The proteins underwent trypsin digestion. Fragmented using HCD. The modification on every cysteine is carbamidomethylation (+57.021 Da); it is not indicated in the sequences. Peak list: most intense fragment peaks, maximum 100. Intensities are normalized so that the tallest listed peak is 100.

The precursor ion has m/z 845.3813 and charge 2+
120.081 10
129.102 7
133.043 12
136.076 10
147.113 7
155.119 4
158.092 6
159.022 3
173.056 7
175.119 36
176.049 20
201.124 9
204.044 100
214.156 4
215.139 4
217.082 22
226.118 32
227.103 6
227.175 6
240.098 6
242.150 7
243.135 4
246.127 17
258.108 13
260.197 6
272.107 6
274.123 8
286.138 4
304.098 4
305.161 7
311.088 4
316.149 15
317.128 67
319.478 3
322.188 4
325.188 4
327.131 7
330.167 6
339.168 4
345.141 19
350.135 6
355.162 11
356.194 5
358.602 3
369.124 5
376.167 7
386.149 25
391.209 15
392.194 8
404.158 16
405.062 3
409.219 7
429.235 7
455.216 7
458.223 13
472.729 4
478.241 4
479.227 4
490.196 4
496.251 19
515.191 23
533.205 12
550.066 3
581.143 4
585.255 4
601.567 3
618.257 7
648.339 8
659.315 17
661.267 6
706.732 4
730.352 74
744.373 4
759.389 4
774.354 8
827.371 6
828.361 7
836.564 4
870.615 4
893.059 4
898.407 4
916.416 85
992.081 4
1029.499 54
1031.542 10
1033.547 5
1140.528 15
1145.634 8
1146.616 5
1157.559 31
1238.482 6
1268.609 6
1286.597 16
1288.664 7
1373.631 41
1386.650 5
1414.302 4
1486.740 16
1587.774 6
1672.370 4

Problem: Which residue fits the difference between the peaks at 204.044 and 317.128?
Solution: A gap of 113.084 fits leucine or isoleucine (L/I), residue mass 113.084.

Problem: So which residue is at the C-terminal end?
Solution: Arginine, R.

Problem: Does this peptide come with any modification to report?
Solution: Yes, it is modified: carbamylation on the N-terminus.

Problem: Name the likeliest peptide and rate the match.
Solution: [Carbamyl]-CLSEQIADAYSSFR, 0.99

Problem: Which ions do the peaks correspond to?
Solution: imm F at 120.081, imm C(cam) at 133.043, imm Y at 136.076, y1-NH3 at 158.092, y1 at 175.119, a1 at 176.049, int LS at 201.124, b1 at 204.044, int QI-CO at 214.156, int SE at 217.082, int EQ-H2O at 240.098, int QI at 242.150, int EQ at 258.108, y2-NH3 at 305.161, b2 at 317.128, y2 at 322.188, int SEQ-H2O at 327.131, int LSE at 330.167, int SEQ at 345.141, int DAY at 350.135, a3 at 376.167, b3-H2O at 386.149, y3-H2O at 391.209, y3-NH3 at 392.194, b3 at 404.158, y3 at 409.219, int LSEQ at 458.223, y4-H2O at 478.241, y4-NH3 at 479.227, y4 at 496.251, b4-H2O at 515.191, b4 at 533.205, y5 at 659.315, b5 at 661.267, y6 at 730.352, b7-H2O at 827.371, b7-NH3 at 828.361, y8-H2O at 898.407, y8 at 916.416, y9 at 1029.499, y10-NH3 at 1140.528, y10 at 1157.559, y11 at 1286.597, y12 at 1373.631

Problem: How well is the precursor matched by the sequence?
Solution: We calculate m/z 845.3805, so the error is +1.0 ppm.